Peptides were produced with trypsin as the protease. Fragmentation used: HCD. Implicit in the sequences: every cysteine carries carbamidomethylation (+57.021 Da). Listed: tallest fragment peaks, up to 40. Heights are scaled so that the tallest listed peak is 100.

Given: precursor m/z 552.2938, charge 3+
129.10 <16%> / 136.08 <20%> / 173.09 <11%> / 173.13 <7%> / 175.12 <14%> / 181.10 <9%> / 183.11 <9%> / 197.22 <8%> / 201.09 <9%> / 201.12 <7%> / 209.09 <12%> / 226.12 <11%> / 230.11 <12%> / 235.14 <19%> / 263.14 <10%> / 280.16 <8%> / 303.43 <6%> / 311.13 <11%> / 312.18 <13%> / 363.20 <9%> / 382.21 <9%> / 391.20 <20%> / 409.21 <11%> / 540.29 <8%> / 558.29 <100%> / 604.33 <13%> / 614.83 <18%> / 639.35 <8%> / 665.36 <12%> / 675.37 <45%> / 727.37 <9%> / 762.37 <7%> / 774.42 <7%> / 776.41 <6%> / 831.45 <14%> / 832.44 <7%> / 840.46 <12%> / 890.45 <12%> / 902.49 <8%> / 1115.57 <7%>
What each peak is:
175.12	y1 +R
312.18	y2 +H
540.29	y4 +VE
639.35	y5 +V
776.41	y6 +H
890.45	y7 +N
614.83	y10++ +LPQ
665.36	y11++ +T
1115.57	b10
558.29	b10++
209.09	b2-H2O
409.21	b4-H2O
Likeliest peptide: EPVTLPQNHVVEHR - 99%
Mass error: +0.5 ppm
Matched intensity: 40%
Bonds covered: 8 of 13
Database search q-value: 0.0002
Order taken from the database: E1-V3, L5-Q7, V11-E12